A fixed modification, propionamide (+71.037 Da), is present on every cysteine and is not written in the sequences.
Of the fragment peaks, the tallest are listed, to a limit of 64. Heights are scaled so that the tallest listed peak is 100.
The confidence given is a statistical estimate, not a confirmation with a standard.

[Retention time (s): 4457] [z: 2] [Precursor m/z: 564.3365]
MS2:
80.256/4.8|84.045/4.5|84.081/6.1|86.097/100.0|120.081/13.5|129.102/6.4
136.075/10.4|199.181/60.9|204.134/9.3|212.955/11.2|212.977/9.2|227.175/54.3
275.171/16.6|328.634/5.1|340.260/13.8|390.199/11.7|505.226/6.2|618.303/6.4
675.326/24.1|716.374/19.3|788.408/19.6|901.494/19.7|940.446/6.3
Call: LLLLEELER
Confidence in the match: 0.90
Modified residues: none
Share of listed intensity explained: 68%
Bonds covered: 3 of 8
From protein: Insulin receptor substrate 4 (IRS4, A0AAA9TES7)
Observed mass: 1126.658 Da
Peak annotations: 675.33: y5; 788.41: y6; 901.49: y7; 227.18: b2; 340.26: b3; 199.18: a2; 84.05: E-H2O immonium; 86.10: L/I immonium

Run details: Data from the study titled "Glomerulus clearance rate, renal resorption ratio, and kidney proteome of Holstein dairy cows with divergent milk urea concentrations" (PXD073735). Organism of origin: Bos taurus. Sample details: strain: German Holstein; material: kidney cortex and medulla; medium: total mixed ration, 15% crude protein. Digestion enzyme: trypsin. The instrument in this experiment was Q Exactive HF.